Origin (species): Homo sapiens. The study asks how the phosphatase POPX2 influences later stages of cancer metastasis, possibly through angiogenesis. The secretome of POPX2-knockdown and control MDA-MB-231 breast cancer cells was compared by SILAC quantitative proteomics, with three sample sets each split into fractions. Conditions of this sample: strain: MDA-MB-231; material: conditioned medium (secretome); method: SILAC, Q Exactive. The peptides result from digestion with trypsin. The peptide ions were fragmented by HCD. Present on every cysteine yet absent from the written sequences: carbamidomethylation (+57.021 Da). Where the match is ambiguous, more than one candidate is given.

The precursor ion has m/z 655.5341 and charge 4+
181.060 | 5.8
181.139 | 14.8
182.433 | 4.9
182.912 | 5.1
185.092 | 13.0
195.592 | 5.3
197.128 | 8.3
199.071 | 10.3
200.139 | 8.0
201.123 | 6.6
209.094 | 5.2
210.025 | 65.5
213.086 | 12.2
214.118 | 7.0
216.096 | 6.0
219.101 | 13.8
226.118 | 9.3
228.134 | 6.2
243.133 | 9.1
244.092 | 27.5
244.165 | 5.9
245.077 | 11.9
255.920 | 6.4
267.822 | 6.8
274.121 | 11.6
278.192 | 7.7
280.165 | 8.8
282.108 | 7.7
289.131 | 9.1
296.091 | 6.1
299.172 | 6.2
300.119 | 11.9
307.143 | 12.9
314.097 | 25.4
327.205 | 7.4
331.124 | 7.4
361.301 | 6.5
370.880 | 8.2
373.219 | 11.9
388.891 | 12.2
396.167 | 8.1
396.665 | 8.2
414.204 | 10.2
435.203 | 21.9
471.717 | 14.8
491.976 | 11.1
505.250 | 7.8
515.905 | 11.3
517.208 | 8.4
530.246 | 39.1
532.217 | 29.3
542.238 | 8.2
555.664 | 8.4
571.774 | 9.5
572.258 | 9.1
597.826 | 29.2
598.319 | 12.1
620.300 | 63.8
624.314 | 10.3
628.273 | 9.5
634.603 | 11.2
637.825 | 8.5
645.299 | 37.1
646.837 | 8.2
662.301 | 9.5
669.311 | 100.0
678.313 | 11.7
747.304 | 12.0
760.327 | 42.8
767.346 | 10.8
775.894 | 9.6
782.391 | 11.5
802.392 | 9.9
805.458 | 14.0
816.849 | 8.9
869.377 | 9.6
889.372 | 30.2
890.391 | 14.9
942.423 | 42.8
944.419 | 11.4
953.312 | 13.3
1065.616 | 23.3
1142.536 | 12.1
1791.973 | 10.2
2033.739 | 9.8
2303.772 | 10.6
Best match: KCQDIDECSQDPSLCLPHGACK at M+1 (confidence 90%)
PTMs: only the fixed ones
Chemical formula: C104H168N32O39S4
Share of listed intensity explained: 39%
Bond coverage: 13 of 21
Protein: Latent-transforming growth factor beta-binding protein 3 (LTBP3, Q9NS15)
Order not shown by the fragments: K1-C2, Q3-D4, C8-D11, S13-L14, G19-A20, C21-K22
Peaks accounted for:
internal DPS-H2O	282.108
b2	289.131
internal DPS	300.119
y2	307.143
internal SQD	331.124
y4	435.203
y8^2	471.717
internal CQDI	517.208
b4	532.217
y10^2	571.774
y5	572.258
y11^2	620.300
b5-NH3	628.273
b5	645.299
y6	669.311
b6	760.327
y7	782.391
b7	889.372
y8	942.423
y10	1142.536